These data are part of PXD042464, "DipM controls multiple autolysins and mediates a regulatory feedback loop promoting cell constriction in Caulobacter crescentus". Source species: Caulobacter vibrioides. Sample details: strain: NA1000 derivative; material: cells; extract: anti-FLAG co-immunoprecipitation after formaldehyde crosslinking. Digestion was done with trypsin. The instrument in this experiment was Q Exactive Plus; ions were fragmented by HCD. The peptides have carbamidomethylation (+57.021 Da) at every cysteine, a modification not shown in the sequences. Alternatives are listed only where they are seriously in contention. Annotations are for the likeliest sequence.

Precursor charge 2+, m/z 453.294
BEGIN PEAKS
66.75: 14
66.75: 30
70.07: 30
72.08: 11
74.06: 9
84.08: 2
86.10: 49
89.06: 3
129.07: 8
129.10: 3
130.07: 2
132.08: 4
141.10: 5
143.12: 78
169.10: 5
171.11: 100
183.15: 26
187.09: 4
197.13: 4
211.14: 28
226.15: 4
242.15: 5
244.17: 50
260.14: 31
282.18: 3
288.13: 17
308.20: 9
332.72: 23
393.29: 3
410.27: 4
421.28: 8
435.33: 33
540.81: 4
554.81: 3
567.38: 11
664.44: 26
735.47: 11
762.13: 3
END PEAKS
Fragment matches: 244.17 y(2); 567.38 y(5); 664.44 y(6); 332.72 y(6)^2; 735.47 y(7); 171.11 b(2); 242.15 b(3); 129.10 y(1)-H2O; 226.15 y(2)-H2O; 143.12 a(2); 141.10 int. AP-CO; 169.10 int. AP; 183.15 int. PL-CO; 211.14 int. PL; 282.18 int. LAP; 308.20 int. PLP; 421.28 int. PLPL; 70.07 P immonium; 84.08 K-NH3 immonium; 86.10 L/I immonium
Hits:
- GLAPLPLPK [0.99]
Share of listed intensity explained: 72%
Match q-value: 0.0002
From protein: Prolyl endopeptidase family (CCNA_03801, A0A0H3CCK4)
Organism: Caulobacter vibrioides
Precursor neutral mass: 904.573 Da
Stretches of unproven order: G1-L2, L5-L7, P8-K9